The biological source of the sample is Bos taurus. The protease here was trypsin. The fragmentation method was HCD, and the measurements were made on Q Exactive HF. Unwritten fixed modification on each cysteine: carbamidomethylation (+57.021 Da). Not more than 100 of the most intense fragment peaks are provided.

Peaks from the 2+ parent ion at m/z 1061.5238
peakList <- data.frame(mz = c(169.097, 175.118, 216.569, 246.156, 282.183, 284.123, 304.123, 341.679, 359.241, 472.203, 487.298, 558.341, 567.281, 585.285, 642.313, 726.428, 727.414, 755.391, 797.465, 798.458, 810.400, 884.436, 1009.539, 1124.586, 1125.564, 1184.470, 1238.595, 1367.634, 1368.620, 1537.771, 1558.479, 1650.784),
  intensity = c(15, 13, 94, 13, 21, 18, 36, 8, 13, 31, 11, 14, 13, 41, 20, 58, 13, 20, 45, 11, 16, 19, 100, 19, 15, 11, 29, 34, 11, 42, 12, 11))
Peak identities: 169.097 -> int. PA | 175.118 -> y1 | 246.156 -> y2 | 282.183 -> int. PAL | 284.123 -> int. DPA | 359.241 -> y3 | 472.203 -> b5 | 487.298 -> y4 | 558.341 -> y5 | 567.281 -> b6-H2O | 585.285 -> b6 | 642.313 -> b7 | 726.428 -> y7 | 755.391 -> b8 | 797.465 -> y8 | 884.436 -> b9 | 1009.539 -> y10 | 1124.586 -> y11 | 1238.595 -> y12 | 1367.634 -> y13 | 1537.771 -> y15
Possible peptides:
1. TSDPALGLENDPDAPAAQLAR (very strong)
Elemental formula: C89H144N26O34
Monoisotopic mass: 2121.0338 Da
Error: -0.4 ppm
Bonds covered: 14 of 20
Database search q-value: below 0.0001
Taxon: Bos taurus
Precursor neutral mass: 2121.033 Da